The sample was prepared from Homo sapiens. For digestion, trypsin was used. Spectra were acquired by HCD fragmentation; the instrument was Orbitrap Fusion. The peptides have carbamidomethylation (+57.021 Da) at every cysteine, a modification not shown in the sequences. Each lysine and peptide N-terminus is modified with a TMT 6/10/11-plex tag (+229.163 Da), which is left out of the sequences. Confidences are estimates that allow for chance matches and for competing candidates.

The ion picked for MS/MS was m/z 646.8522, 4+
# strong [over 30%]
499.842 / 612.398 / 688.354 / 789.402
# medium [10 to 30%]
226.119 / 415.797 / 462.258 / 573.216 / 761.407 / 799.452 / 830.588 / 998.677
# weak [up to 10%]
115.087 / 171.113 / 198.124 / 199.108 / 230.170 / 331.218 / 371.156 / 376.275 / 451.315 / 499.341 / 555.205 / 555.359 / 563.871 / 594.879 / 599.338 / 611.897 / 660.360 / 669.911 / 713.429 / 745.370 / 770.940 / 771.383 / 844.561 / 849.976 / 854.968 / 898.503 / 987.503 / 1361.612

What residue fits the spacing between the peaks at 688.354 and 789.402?
Subtraction gives 101.048, which matches the residue mass of threonine (T) (101.048).

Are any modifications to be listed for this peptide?
Modifications to report: none.

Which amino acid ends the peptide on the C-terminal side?
K, lysine.

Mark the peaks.
| m/z | ion |
|---|---|
| 376.275 | y1 +K |
| 830.588 | y3 +PK |
| 415.797 | y3(2+) |
| 451.315 | y4(2+) +A |
| 998.677 | y5 +P |
| 499.842 | y5(2+) |
| 563.871 | y6(2+) +Q |
| 612.398 | y7(2+) +P |
| 669.911 | y8(2+) +D |
| 713.429 | y9(2+) +S |
| 770.940 | y10(2+) +D |
| 799.452 | y11(2+) +G |
| 849.976 | y12(2+) +T |
| 898.503 | y13(2+) +P |
| 599.338 | y13(3+) |
| 331.218 | b1 +T |
| 462.258 | b2 +M |
| 688.354 | b4 +PE |
| 789.402 | b5 +T |
| 987.503 | b7 +PT |
| 1361.612 | b11 |
| 555.359 | y6-NH3(2+) |
| 660.360 | a4 |
| 761.407 | a5 |
| 171.113 | internal-TP-CO |
| 198.124 | internal-PQ-CO |
| 199.108 | internal-TP |
| 226.119 | internal-PQ |
| 371.156 | internal-PTGD |
| 573.216 | internal-PTGDSD |
| 230.170 | tag ion |

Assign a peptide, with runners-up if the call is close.
TMPETPTGDSDPQPAPKK
Certainty: 0.99

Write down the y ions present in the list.
y1, y3, y4, y5, y6, y7, y8, y9, y10, y11, y12 and y13.